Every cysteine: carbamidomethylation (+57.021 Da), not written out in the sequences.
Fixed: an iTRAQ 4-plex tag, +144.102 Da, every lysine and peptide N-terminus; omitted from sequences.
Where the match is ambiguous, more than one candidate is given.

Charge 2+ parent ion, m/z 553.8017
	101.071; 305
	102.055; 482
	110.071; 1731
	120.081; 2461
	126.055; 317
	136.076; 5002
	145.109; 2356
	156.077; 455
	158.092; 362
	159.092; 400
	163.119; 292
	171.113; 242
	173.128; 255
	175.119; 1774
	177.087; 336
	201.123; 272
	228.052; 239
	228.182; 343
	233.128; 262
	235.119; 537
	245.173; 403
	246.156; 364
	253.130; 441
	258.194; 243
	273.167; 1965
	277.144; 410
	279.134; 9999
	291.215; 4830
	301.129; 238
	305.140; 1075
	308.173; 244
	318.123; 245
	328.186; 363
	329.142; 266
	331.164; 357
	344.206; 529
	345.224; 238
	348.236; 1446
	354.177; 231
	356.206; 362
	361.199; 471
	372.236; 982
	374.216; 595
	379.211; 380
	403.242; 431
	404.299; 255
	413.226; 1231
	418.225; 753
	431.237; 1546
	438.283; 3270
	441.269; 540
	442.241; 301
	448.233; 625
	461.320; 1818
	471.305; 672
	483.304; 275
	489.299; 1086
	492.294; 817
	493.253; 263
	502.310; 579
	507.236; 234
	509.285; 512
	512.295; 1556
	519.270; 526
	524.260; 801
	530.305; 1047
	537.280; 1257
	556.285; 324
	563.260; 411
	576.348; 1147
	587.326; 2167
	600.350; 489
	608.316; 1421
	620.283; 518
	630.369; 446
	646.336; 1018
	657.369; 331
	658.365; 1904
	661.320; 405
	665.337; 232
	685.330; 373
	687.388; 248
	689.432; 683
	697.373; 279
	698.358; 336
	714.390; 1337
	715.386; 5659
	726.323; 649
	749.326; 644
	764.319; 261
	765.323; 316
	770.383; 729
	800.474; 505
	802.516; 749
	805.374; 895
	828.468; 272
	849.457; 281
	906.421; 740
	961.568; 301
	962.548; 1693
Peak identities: y2 at 279.134, b1 at 273.167, b2 at 344.206, b3 at 431.237, b4 at 530.305, b5 at 587.326, b6 at 658.365, b7 at 715.386, b8 at 828.468, b3-H2O at 413.226, b4-H2O at 512.295, b7-H2O at 697.373, b7-NH3 at 698.358, a1 at 245.173, a3 at 403.242, a4 at 502.310, a6 at 630.369, a7 at 687.388, a8 at 800.474, Q immonium at 101.071, Y immonium at 136.076, tag ion at 145.109
Possible sequences: {"QASVGAGIPY": 0.99}
Modified residues: only the fixed ones; Elemental formula: C47[13C]3H79N12[15N]O15; Precursor mass error: -0.1 ppm; Bond coverage: 8 of 9; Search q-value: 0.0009; Residues the ladder does not order: P9-Y10

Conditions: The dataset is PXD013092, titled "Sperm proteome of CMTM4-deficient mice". Source species: Mus musculus. Recorded for this sample: material: sperm; itraq mix: Cmtm4 knockout and wild type. Proteins were cut into peptides with trypsin. Spectrometer: Q Exactive.